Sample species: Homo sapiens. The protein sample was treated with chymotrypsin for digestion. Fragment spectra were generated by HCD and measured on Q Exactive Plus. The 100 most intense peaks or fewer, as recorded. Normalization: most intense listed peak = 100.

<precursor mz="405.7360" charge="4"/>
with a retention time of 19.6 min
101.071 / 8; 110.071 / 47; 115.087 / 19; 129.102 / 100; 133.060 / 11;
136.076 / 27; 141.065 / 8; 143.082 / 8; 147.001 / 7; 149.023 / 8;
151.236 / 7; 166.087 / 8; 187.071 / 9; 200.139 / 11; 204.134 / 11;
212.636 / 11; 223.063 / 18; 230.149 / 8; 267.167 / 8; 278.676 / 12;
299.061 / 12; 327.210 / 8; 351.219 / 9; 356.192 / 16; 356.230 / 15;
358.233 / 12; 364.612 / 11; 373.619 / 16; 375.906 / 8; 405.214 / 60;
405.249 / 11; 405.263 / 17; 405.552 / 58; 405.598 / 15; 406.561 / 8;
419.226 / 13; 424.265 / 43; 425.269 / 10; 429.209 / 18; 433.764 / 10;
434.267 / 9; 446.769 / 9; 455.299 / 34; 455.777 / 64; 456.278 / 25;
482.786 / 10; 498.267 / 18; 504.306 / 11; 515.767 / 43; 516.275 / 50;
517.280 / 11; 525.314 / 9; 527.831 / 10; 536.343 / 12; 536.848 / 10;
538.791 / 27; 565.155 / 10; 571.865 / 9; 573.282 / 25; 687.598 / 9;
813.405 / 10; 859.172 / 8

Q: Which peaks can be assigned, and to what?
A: y2 +GK (204.134), y4 +SQ (419.226), y5 +P (516.275), b3 +KNI (356.230), b4 +V (455.299), b5^2 +T (278.676), b8^2 +PRT (455.777), b9^2 +P (504.306), y1-H2O (129.102), y5-H2O (498.267), b8-H2O^2 (446.769), imm Q (101.071), b8^2 isotope (456.278), y5 isotope (517.280)

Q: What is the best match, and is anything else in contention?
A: KNIVTPRTPPPSQGK
Certainty: firm

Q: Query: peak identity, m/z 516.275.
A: m/z 516.275 is labelled y5, which refers to the last 5 residues (PSQGK), charge 1+.